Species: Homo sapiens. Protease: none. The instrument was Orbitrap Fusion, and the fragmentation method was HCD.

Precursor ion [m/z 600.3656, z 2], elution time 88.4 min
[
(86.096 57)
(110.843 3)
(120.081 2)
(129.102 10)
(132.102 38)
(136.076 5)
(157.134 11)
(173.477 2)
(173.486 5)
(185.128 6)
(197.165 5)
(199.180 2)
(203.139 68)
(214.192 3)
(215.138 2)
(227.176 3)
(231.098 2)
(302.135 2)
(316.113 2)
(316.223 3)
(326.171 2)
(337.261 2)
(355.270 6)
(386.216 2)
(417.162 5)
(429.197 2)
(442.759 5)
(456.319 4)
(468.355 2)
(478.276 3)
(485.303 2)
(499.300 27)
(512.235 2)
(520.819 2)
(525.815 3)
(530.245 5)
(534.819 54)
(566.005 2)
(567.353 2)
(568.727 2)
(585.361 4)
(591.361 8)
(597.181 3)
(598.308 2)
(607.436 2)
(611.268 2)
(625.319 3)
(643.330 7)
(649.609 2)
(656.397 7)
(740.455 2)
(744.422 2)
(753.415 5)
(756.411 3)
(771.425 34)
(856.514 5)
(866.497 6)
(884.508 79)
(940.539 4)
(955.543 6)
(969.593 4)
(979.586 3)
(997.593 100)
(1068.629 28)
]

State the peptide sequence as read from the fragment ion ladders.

Since the precursor at m/z 600.3656 has charge 2+, its neutral mass is 1198.717 Da.

Series: y; read from: C-terminus; start: water plus a proton (19.018):
y1 132.102: +113.084 = L/I
y2 203.139: +71.037 = A
y3 316.223: +113.084 = L/I
Intact peptide (MH+) less the final y ion: 883.50 = residues not identified by this step

b series read N-terminus first; origin at a proton (1.007):
b? 355.270: +354.263 = residues not identified by this step
b? 456.319: +101.049 = T
b? 585.361: +129.042 = E
b? 656.397: +71.036 = A
b? 771.425: +115.028 = D
b? 884.508: +113.083 = L/I
b? 997.593: +113.085 = L/I
b? 1068.629: +71.036 = A
The last b ion falls 113.08 short of MH+ minus water, which corresponds to L/I

Putting the steps together: [gap 354.263]TEADLLAL. This is not a full sequence. L stands for leucine or isoleucine, which have the same mass.

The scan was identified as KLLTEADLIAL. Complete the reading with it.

- KLL: calculated 354.263, observed 354.263
Total: 1198.717 Da calculated, 1198.717 Da from the precursor.

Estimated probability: 0.99
Matched peaks: 132.10 y1; 203.14 y2; 316.22 y3; 355.27 b3; 456.32 b4; 585.36 b5; 656.40 b6; 771.43 b7; 386.22 b7^2+; 884.51 b8; 442.76 b8^2+; 997.59 b9; 499.30 b9^2+; 1068.63 b10; 534.82 b10^2+; 185.13 y2-18; 940.54 y9-18; 337.26 b3-18; 567.35 b5-18; 753.42 b7-18; 866.50 b8-18; 979.59 b9-18; 525.82 b10-18^2+; 214.19 a2; 856.51 a8; 969.59 a9; 591.36 precursor-18^2+; 199.18 internal LL-28; 215.14 internal LT; 227.18 internal LL; 231.10 internal TE; 302.14 internal TEA; 316.11 internal EAD; 417.16 internal TEAD; 429.20 internal EADL; 86.10 immonium L/I